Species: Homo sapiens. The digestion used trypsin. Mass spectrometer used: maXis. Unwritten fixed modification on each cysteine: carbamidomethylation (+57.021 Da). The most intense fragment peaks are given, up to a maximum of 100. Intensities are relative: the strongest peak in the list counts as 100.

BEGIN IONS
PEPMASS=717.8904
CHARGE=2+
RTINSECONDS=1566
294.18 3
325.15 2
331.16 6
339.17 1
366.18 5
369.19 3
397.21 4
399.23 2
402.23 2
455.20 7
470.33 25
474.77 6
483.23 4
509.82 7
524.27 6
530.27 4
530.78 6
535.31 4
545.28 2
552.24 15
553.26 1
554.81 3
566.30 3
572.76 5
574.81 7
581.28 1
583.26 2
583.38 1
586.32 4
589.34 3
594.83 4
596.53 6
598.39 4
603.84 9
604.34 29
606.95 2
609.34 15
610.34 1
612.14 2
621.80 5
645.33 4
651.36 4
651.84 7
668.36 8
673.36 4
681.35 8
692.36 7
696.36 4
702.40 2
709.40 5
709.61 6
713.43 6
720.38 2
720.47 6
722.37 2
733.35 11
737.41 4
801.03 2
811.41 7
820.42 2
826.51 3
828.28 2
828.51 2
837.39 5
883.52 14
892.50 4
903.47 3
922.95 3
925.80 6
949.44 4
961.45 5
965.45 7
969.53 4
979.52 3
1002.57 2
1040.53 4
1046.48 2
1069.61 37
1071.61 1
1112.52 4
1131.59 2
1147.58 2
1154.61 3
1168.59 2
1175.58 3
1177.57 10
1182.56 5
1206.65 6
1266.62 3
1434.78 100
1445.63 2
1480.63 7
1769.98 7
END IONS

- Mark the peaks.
  470.33 [y(4)], 598.39 [y(5) +Q], 826.51 [y(7) +LD], 883.52 [y(8) +G], 1069.61 [y(9) +W], 535.31 [y(9)++], 1206.65 [y(10) +H], 603.84 [y(10)++], 668.36 [y(11)++ +E], 366.18 [b(3) +VEH], 722.37 [b(6) +WGL], 837.39 [b(7) +D], 965.45 [b(8) +Q], 483.23 [b(8)++], 1175.58 [b(10) +PL], 594.83 [y(10)-H2O++], 1434.78 [precursor]

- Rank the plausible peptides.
  VEHWGLDQPLLK, 99%

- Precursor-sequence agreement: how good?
  Computed m/z 717.8906, giving -0.3 ppm error.